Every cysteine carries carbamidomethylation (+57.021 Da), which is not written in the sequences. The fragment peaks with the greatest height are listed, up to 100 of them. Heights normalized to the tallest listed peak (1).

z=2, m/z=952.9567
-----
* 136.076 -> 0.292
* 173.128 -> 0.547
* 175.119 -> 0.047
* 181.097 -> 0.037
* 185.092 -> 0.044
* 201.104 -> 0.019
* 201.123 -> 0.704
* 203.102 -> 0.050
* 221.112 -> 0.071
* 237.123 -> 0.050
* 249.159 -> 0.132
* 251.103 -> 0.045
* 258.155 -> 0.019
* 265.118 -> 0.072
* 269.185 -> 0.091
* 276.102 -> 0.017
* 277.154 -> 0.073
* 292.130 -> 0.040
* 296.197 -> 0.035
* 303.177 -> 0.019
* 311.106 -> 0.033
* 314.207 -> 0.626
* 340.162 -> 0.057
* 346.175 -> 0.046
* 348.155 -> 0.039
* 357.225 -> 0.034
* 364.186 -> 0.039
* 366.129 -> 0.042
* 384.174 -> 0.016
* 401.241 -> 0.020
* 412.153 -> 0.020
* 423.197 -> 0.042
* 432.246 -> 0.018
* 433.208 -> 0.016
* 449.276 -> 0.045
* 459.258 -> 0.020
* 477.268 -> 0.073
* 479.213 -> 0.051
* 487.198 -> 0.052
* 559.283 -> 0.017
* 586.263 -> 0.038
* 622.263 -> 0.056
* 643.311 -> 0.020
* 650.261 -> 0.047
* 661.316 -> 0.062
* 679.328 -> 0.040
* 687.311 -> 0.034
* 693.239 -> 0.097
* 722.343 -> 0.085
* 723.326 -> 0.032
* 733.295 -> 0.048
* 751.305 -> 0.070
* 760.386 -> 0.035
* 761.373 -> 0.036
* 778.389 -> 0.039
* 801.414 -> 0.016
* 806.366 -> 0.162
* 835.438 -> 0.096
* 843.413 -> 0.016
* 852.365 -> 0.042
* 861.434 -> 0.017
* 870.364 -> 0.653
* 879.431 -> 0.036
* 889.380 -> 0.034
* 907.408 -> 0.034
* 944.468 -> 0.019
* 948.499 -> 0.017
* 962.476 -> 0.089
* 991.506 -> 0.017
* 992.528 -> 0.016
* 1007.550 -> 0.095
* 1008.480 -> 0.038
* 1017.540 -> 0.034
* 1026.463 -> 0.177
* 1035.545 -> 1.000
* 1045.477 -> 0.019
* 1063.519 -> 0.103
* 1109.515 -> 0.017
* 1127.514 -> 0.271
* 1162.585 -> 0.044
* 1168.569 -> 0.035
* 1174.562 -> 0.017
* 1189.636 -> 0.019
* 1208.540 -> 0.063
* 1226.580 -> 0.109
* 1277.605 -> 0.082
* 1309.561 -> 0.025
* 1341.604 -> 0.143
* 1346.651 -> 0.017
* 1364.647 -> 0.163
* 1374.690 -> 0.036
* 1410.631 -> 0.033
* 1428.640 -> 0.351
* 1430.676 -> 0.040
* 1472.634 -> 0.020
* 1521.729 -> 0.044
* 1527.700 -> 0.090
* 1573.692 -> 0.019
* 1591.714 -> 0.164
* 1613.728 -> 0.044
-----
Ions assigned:
136.076	imm Y
173.128	a2
201.123	b2
203.102	y2-H2O
221.112	y2
296.197	b3-H2O
314.207	b3
346.175	internal LYS-H2O
364.186	internal LYS
366.129	internal YSD
384.174	y3
412.153	internal M[Oxidation]YT
449.276	a4
459.258	b4-H2O
477.268	b4
479.213	internal LYSD
661.316	b6-H2O
679.328	b6
761.373	b14++
1162.585	y11-CH4SO
1226.580	y11
1277.605	y12-CH4SO
1341.604	y12
1364.647	y13-CH4SO
1374.690	b13
1410.631	y13-H2O
1428.640	y13
1521.729	b14
1527.700	y14-CH4SO
1573.692	y14-H2O
1591.714	y14
Sequence: SLLYSDITRPGGNM[Oxidation]YTT
Confidence: 0.99
Formula: C82H129N21O29S
Calculated monoisotopic mass: 1903.8986 Da
Cleavages seen: 8 of 16
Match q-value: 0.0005
Measured neutral mass: 1903.899 Da
Termini: one end was not made by the enzyme
Order not fixed by the main ion series: S1-L2, I7-N13

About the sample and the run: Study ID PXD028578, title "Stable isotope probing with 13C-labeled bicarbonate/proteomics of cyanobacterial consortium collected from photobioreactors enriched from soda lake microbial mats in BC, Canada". The specimen is from Phormidium sp. OSCR. Sample conditions: material: cell pellet; treatment: 13C-bicarbonate (2% 13C); setting: stirred photobioreactor, 16:8 h light:dark. The proteins had been digested by trypsin. Acquisition details: instrument Q Exactive, fragmentation HCD.